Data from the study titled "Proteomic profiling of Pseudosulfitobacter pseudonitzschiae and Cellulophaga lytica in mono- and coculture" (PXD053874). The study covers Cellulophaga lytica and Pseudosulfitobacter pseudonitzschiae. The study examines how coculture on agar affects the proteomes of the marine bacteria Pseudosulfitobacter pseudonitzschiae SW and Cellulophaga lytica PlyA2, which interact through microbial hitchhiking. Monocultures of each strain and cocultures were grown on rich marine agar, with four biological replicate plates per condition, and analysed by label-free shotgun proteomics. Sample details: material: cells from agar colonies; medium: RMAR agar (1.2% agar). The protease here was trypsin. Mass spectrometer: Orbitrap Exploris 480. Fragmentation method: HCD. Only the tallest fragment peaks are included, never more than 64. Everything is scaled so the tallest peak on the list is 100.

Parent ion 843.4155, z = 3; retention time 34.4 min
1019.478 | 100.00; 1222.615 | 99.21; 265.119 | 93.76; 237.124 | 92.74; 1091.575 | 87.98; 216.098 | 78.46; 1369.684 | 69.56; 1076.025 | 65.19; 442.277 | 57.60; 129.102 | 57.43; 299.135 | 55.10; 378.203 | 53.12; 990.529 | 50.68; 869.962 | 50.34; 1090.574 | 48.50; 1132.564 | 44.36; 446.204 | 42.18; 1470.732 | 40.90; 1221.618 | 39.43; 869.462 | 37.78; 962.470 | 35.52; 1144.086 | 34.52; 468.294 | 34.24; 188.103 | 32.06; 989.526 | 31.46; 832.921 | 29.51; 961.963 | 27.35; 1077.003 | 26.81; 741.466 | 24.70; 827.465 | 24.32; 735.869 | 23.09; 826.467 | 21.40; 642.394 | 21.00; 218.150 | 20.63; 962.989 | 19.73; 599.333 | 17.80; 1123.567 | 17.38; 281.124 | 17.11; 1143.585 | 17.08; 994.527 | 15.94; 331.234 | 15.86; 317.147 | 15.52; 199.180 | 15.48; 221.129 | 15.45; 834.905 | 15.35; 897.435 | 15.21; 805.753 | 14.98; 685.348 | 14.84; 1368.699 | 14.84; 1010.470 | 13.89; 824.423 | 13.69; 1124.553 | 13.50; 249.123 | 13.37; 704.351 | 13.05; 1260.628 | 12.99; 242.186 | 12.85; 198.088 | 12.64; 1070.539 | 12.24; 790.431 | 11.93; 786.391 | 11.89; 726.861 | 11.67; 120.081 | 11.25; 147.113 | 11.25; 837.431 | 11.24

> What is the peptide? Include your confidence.
TYLIDEEGTVFHEGINHMPLGR
Posterior probability: 0.99
Could also be: none found

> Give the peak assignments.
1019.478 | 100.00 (y_18++); 1222.615 | 99.21 (?); 265.119 | 93.76 (b_2+); 237.124 | 92.74 (a_2+); 1091.575 | 87.98 (?); 216.098 | 78.46 (?); 1369.684 | 69.56 (?); 1076.025 | 65.19 (y_19++); 442.277 | 57.60 (y_4+); 129.102 | 57.43 (?); 299.135 | 55.10 (?); 378.203 | 53.12 (b_3+); 990.529 | 50.68 (?); 869.962 | 50.34 (?); 1090.574 | 48.50 (?); 1132.564 | 44.36 (y_20++); 446.204 | 42.18 (?); 1470.732 | 40.90 (?); 1221.618 | 39.43 (?); 869.462 | 37.78 (?); 962.470 | 35.52 (y_17++ isotope); 1144.086 | 34.52 (?); 468.294 | 34.24 (?); 188.103 | 32.06 (?); 989.526 | 31.46 (?); 832.921 | 29.51 (y_15++); 961.963 | 27.35 (y_17++); 1077.003 | 26.81 (?); 741.466 | 24.70 (?); 827.465 | 24.32 (?); 735.869 | 23.09 (?); 826.467 | 21.40 (?); 642.394 | 21.00 (?); 218.150 | 20.63 (?); 962.989 | 19.73 (?); 599.333 | 17.80 (?); 1123.567 | 17.38 (y_10+); 281.124 | 17.11 (?); 1143.585 | 17.08 (?); 994.527 | 15.94 (y_9+); 331.234 | 15.86 (?); 317.147 | 15.52 (?); 199.180 | 15.48 (?); 221.129 | 15.45 (?); 834.905 | 15.35 (?); 897.435 | 15.21 (y_16++); 805.753 | 14.98 (?); 685.348 | 14.84 (?); 1368.699 | 14.84 (?); 1010.470 | 13.89 (y_18-H2O++); 824.423 | 13.69 (y_7+); 1124.553 | 13.50 (?); 249.123 | 13.37 (?); 704.351 | 13.05 (y_12++); 1260.628 | 12.99 (y_11+); 242.186 | 12.85 (?); 198.088 | 12.64 (?); 1070.539 | 12.24 (?); 790.431 | 11.93 (?); 786.391 | 11.89 (?); 726.861 | 11.67 (?); 120.081 | 11.25 (imm. F); 147.113 | 11.25 (?); 837.431 | 11.24 (?)